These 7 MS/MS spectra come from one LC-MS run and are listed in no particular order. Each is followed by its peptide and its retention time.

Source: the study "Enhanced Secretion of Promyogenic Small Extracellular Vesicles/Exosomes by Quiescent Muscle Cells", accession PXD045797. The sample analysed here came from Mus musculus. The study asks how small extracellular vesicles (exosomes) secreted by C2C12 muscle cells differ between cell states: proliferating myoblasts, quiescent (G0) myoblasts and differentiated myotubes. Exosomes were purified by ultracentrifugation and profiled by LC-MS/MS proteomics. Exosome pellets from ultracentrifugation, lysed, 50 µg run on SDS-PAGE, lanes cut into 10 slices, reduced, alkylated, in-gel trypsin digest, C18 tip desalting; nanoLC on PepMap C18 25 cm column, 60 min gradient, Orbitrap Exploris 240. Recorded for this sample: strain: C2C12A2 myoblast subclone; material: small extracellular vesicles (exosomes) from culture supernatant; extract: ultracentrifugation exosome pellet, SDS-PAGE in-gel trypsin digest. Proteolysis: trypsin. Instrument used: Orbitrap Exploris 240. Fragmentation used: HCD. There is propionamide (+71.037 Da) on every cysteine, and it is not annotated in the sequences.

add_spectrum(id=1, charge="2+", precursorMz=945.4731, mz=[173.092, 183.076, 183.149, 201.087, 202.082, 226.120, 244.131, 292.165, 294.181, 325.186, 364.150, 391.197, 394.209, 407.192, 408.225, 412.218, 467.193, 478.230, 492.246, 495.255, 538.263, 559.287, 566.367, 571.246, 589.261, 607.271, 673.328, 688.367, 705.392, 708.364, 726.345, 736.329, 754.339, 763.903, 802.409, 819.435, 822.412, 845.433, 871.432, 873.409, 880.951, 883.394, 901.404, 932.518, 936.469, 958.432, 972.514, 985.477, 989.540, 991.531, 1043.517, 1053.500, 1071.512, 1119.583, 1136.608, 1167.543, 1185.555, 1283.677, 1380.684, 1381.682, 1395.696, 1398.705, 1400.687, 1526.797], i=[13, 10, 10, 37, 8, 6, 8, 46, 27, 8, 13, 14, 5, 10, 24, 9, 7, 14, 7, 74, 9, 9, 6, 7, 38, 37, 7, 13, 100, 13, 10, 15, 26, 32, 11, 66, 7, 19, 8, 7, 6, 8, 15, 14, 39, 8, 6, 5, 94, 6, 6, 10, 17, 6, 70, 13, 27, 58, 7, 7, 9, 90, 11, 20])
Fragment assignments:
- 294.181: y2
- 408.225: y3
- 495.255: y4
- 705.392: y6
- 819.435: y7
- 932.518: y8
- 989.540: y9
- 1136.608: y10
- 1283.677: y11
- 1398.705: y12
- 1526.797: y13
- 763.903: y13²⁺
- 845.433: y14²⁺
- 880.951: y15²⁺
- 201.087: b2
- 364.150: b3
- 492.246: b4
- 607.271: b5
- 754.339: b6
- 901.404: b7
- 958.432: b8
- 1071.512: b9
- 1185.555: b10
- 1395.696: b12
- 391.197: y3-NH3
- 478.230: y4-NH3
- 688.367: y6-NH3
- 802.409: y7-NH3
- 972.514: y9-NH3
- 1119.583: y10-NH3
- 1380.684: y12-H2O
- 1381.682: y12-NH3
- 183.076: b2-H2O
- 589.261: b5-H2O
- 736.329: b6-H2O
- 883.394: b7-H2O
- 1053.500: b9-H2O
- 1167.543: b10-H2O
- 173.092: a2
- 726.345: a6
- 873.409: a7
- 1043.517: a9
- 936.469: prec-H2O²⁺
- 202.082: internal-SN
- 244.131: internal-KD
- 292.165: internal-YK
- 325.186: internal-INP
- 407.192: internal-YKD
- 412.218: internal-NPIS
- 467.193: internal-DFFG
- 538.263: internal-KDFF
- 559.287: internal-PISNF
Possible identities: {"EAYKDFFGINPISNFK": "firm, 99%"}
Recorded at 30.3 min

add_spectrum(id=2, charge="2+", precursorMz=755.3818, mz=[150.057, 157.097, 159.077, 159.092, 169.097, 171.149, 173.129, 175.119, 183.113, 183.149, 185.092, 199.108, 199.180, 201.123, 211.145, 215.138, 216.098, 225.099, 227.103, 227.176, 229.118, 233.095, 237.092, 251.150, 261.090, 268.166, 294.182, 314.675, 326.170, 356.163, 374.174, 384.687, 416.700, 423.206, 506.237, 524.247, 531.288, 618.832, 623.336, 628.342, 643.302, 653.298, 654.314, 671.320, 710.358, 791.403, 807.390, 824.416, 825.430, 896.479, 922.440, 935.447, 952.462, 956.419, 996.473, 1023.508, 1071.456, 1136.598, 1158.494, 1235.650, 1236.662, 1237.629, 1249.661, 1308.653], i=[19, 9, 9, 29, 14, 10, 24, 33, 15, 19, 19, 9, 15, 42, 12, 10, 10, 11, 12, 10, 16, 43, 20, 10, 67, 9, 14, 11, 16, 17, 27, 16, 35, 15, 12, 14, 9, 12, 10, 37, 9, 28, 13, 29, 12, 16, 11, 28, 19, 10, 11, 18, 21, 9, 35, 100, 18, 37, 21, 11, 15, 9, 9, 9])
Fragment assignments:
- 294.182: y2
- 623.336: y5
- 824.416: y7
- 952.462: y8
- 1023.508: y9
- 1136.598: y10
- 1249.661: y11
- 261.090: b2
- 374.174: b3
- 807.390: y7-NH3
- 935.447: y8-NH3
- 356.163: b3-H2O
- 233.095: a2
Possible identities: {"EMLIAQNSSLEFK": "firm, 99%"}
Recorded at 26.9 min

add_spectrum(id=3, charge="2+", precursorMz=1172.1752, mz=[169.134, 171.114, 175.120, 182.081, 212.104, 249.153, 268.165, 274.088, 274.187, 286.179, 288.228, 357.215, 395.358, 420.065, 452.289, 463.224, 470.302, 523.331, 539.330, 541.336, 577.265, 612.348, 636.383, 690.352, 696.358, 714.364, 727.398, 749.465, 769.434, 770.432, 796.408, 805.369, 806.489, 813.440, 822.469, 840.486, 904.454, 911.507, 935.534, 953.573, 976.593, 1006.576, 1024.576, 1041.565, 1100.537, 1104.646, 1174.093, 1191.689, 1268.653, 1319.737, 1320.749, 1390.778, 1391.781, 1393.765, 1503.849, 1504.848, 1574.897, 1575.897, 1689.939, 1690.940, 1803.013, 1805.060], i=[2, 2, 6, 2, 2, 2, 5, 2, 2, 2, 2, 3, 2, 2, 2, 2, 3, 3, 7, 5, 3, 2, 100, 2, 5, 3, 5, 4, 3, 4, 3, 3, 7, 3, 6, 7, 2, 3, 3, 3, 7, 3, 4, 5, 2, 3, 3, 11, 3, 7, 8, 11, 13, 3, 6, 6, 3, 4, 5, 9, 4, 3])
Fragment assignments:
- 175.120: y1
- 274.187: y2
- 539.330: y5
- 636.383: y6
- 749.465: y7
- 806.489: y8
- 976.593: y10
- 1104.646: y11
- 1191.689: y12
- 1319.737: y13
- 1390.778: y14
- 1503.849: y15
- 1574.897: y16
- 1689.939: y17
- 1803.013: y18
- 286.179: b3
- 470.302: b5
- 541.336: b6
- 769.434: b8
- 840.486: b9
- 953.573: b10
- 268.165: b3-H2O
- 452.289: b5-H2O
- 523.331: b6-H2O
- 822.469: b9-H2O
- 1006.576: b11-H2O
- 1690.940: b18-NH3
- 171.114: internal-GL
- 357.215: internal-ATLA
- 1320.749: y13 isotope
- 1391.781: y14 isotope
- 1504.848: y15 isotope
- 1575.897: y16 isotope
Possible identities: {"LATLAALDALAQSQGLGLPPPAVR": "firm, 99%"}
Recorded at 39.2 min

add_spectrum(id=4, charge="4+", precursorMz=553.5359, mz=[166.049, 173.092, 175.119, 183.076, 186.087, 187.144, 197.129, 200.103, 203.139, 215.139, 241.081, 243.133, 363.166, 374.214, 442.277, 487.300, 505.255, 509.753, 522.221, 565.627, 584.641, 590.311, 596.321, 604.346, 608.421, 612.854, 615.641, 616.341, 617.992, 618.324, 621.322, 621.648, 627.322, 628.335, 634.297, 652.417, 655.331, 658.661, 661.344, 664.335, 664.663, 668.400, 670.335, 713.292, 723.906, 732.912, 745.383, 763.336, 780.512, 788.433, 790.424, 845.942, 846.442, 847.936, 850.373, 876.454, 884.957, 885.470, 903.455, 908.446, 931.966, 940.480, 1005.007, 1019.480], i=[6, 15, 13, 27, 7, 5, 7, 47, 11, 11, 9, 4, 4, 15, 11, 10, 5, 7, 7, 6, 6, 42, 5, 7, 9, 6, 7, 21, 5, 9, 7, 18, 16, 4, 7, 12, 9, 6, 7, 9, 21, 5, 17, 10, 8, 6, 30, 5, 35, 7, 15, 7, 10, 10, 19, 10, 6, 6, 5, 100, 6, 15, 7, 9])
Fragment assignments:
- 203.139: y2
- 173.092: b2
- 442.277: b4
- 652.417: b6
- 780.512: b7
- 604.346: b11²⁺
- 668.400: b12²⁺
- 732.912: b13²⁺
- 790.424: b14²⁺
- 847.936: b15²⁺
- 565.627: b15³⁺
- 876.454: b16²⁺
- 584.641: b16³⁺
- 940.480: b17²⁺
- 627.322: b17³⁺
- 1005.007: b18²⁺
- 670.335: b18³⁺
- 723.906: b13-H2O²⁺
- 931.966: b17-NH3²⁺
Possible identities: {"TALRPLKPSENKEDDGQEIA": "firm, 99%"}
Probable co-eluting peptide: AQYEEIAQR [z=2] - y1 175.119, b2 200.103, b3 363.166, y3 374.214, y4 487.300, y5 616.341, y6 745.383, y7 908.446
Recorded at 16.3 min

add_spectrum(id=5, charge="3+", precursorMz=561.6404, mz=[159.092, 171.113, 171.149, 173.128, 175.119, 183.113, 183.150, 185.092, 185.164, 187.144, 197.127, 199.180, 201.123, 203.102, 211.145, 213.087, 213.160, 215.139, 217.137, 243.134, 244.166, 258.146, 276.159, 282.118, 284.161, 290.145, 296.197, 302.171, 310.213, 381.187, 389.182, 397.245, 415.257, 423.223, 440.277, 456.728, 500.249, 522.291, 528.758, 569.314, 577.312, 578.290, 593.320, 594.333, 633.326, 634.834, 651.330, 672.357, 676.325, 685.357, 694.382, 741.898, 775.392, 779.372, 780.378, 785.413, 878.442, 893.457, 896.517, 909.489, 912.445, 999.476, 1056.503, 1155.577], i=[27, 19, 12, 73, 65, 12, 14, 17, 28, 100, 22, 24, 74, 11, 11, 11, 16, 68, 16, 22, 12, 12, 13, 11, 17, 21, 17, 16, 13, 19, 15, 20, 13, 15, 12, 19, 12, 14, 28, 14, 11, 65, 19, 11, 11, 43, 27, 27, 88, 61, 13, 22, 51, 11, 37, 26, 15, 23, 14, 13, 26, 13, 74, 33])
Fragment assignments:
- 175.119: y1
- 290.145: y2
- 676.325: y6
- 775.392: y7
- 912.445: y8
- 456.728: y8²⁺
- 999.476: y9
- 500.249: y9²⁺
- 1056.503: y10
- 528.758: y10²⁺
- 1155.577: y11
- 578.290: y11²⁺
- 634.834: y12²⁺
- 685.357: y13²⁺
- 741.898: y14²⁺
- 785.413: y15²⁺
- 201.123: b2
- 415.257: b4
- 183.113: b2-H2O
- 296.197: b3-H2O
- 397.245: b4-H2O
- 173.128: a2
- 171.113: internal-LG
- 185.164: internal-LV-CO
- 187.144: internal-IT-CO
- 197.127: internal-IT-H2O
- 213.160: internal-LV
- 215.139: internal-IT
- 258.146: internal-LGS
- 282.118: internal-GSH
- 284.161: internal-SIT-H2O
- 302.171: internal-SIT
- 381.187: internal-VGSH
Possible identities: {"LSITLVGSHVLGSEDR": "firm, 99%"}
Recorded at 25.9 min

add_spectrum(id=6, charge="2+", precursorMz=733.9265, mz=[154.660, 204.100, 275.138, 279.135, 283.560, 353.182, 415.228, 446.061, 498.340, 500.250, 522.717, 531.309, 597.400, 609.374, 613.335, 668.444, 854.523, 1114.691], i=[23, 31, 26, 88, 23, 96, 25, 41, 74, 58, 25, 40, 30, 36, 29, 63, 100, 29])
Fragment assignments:
- 498.340: y4
- 668.444: y6
- 854.523: y7
- 353.182: b3
- 500.250: b4
- 613.335: b5
Possible identities: {"(pyro)-QLQFLWAVPLIR": "firm, 99%"}
Recorded at 49.0 min

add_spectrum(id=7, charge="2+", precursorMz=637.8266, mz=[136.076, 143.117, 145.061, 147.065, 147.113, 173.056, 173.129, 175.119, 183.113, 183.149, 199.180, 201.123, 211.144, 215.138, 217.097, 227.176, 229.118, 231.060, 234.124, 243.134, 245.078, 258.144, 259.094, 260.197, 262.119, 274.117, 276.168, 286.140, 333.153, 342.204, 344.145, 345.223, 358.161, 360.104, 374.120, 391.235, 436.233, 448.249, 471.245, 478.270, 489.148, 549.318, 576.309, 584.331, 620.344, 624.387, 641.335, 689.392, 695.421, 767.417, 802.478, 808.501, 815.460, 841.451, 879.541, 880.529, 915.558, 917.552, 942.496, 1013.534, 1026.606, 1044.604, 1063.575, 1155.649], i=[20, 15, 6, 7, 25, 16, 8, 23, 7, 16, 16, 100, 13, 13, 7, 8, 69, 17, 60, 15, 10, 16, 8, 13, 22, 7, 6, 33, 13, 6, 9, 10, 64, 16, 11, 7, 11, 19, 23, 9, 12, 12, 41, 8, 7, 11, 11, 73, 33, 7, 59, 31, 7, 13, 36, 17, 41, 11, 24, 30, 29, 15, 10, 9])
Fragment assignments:
- 147.113: y1
- 260.197: y2
- 391.235: y3
- 478.270: y4
- 641.335: y5
- 841.451: y7
- 942.496: y8
- 1013.534: y9
- 262.119: b2
- 333.153: b3
- 234.124: a2
- 136.076: Imm-Y
Possible identities: {"NFATSLYSMIK": "firm, 99%"}
Probable co-eluting peptide: DGLLDDEEFALANHLIK [z=3] - b2 173.056, b3 286.140, y5 624.387, y6 695.421, y7 808.501, y8 879.541, y9 1026.606, y10 1155.649
Recorded at 33.3 min